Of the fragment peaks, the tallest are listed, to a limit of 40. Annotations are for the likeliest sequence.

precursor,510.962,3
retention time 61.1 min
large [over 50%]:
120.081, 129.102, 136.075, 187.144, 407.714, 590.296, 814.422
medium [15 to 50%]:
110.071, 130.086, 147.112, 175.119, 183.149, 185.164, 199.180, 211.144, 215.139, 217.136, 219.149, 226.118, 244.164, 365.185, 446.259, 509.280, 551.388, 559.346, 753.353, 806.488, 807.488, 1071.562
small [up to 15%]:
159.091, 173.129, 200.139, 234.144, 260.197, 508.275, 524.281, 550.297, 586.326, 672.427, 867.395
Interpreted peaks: 147.112: y1 +K, 365.185: y3 +SM, 590.296: y5 +PQ, 753.353: y6 +Y, 867.395: y7 +N, 551.388: b5, 129.102: y1-H2O, 130.086: y1-NH3, 211.144: b4-NH3^2+, 136.075: imm(Y)
Candidate peptides:
* LKVPILNYPQSMK (secure, 99%)
Modified residues: none
Monoisotopic mass: 1529.8640 Da
Bonds covered: 6 of 12
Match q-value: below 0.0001
Residues whose order the peaks leave open: L1-I5, P9-Q10, S11-M12

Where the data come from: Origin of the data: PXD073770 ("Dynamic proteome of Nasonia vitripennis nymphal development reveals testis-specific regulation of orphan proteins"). The sample was sourced from Nasonia vitripennis. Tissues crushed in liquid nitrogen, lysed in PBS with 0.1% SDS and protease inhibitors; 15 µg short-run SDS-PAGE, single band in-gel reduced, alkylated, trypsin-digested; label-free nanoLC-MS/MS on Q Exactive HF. enzyme=trypsin. Instrument: Q Exactive HF.